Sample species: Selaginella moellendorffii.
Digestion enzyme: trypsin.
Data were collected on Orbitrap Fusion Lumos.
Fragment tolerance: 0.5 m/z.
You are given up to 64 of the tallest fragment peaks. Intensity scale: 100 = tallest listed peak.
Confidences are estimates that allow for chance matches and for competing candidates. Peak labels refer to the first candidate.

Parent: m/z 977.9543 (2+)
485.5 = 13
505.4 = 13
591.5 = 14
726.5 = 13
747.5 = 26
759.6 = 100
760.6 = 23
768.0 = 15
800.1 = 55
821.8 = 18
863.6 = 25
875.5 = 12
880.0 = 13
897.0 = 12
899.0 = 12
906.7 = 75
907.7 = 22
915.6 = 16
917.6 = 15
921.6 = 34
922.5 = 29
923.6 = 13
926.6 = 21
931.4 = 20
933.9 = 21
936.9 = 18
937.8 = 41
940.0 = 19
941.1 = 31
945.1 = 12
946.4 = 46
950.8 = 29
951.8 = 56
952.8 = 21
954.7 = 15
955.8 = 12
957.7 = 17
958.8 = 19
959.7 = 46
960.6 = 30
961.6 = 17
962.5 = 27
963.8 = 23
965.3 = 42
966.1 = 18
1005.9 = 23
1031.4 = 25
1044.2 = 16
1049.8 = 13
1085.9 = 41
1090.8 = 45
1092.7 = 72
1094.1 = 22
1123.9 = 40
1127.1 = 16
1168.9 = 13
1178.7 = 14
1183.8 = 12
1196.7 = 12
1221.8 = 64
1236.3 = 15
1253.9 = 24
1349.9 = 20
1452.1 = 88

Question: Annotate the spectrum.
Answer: y7 759.6, y8 +F 906.7, y9 +V 1005.9, y10 +S 1092.7, y11 +E 1221.8, y12 +K 1349.9, y14²⁺ +EY 821.8, b7 863.6, b9 +SV 1049.8, b10 +F 1196.7, b10-H2O 1178.7, y7+i 760.6, y8+i 907.7

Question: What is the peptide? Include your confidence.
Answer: (pyro)-QSDEYKESVFPSEVTAR
Probability: 99%
Other candidates: none

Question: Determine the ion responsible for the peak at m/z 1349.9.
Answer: Identity of m/z 1349.9: y12 - the last 12 residues (KESVFPSEVTAR), charge 1+.

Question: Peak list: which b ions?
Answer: b7, b9 and b10.

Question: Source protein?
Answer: transketolase (SELMODRAFT_161485, D8T6I4), residues 563 to 579; it is shared, with other genes numbering 1.

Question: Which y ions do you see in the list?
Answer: y7, y8, y9, y10, y11, y12 and y14.